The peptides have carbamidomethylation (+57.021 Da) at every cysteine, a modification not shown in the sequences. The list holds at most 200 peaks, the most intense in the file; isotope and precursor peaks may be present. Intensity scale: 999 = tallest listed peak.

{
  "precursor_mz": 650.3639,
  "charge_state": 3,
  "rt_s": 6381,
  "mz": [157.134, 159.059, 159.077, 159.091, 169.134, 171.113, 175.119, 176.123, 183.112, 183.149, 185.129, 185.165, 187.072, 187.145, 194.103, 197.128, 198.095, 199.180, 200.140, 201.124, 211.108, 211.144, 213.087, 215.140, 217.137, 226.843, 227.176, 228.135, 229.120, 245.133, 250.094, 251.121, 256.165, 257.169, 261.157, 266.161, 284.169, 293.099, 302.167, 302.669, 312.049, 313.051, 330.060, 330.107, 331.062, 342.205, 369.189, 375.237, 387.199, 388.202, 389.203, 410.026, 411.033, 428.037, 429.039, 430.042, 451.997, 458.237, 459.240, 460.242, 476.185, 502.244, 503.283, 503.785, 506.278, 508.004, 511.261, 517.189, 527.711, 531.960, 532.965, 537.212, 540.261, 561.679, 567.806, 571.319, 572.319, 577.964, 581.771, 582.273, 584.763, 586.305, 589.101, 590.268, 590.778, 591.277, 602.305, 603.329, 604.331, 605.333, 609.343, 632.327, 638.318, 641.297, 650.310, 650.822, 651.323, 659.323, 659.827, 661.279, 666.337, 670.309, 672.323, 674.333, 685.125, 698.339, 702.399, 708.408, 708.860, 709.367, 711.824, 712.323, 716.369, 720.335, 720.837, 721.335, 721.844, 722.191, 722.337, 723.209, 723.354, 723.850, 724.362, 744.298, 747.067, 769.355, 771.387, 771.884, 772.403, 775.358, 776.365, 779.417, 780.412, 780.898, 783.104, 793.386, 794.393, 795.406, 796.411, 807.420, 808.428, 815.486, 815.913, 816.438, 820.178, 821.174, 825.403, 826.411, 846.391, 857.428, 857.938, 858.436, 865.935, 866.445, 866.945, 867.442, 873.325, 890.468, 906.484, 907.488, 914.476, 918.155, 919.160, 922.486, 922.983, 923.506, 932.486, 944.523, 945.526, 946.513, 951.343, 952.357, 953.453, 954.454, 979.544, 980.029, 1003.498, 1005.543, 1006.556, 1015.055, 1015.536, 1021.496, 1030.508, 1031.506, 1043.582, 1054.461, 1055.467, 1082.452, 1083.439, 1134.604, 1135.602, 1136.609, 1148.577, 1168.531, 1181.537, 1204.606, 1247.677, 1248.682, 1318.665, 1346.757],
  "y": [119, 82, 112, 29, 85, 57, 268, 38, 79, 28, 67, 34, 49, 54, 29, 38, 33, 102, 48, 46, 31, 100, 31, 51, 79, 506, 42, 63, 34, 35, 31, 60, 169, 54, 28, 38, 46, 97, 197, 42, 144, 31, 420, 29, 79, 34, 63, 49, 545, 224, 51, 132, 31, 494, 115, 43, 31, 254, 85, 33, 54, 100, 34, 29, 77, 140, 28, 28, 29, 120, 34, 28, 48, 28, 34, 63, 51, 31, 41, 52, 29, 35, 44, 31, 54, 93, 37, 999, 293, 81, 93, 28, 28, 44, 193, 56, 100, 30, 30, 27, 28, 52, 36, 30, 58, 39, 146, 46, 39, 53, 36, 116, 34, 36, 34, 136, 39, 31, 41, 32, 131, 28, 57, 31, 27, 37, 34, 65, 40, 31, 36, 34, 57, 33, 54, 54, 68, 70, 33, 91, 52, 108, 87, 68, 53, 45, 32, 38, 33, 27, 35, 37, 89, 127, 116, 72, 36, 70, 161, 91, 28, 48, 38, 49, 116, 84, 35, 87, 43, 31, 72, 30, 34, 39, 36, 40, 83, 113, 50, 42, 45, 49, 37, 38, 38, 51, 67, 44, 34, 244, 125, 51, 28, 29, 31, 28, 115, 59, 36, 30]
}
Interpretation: LMASHPGLVVELVPMVTR
Confidence: firm
Cleavages seen: 11 of 17; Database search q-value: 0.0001; Source protein: Porphobilinogen deaminase (hemC, Q8XAP3); Location: 27-44
Assigned peaks: 175.119 y1; 176.123 y1 M+1; 217.137 a2; 245.133 b2; 302.167 y5 2+; 302.669 y5 2+ M+1; 342.205 int VEL; 375.237 y3; 503.283 b10 2+; 503.785 b10 2+ M+1; 506.278 y4; 540.261 b5; 567.806 b11 2+; 586.305 y5-NH3; 603.329 y5; 604.331 y5 M+1; 605.333 y5 M+2; 702.399 y6; 807.420 b8; 808.428 b8 M+1; 815.486 y7; 906.484 b9; 907.488 b9 M+1; 944.523 y8; 945.526 y8 M+1; 1005.543 b10; 1043.582 y9; 1134.604 b11; 1135.602 b11 M+1; 1136.609 b11 M+2; 1247.677 b12; 1248.682 b12 M+1; 1346.757 b13

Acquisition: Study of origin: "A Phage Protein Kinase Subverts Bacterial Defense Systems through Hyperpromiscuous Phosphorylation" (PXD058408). This one is from Escherichia coli. The sample: material: cells. Proteins were cut into peptides with trypsin. The fragmentation method was HCD.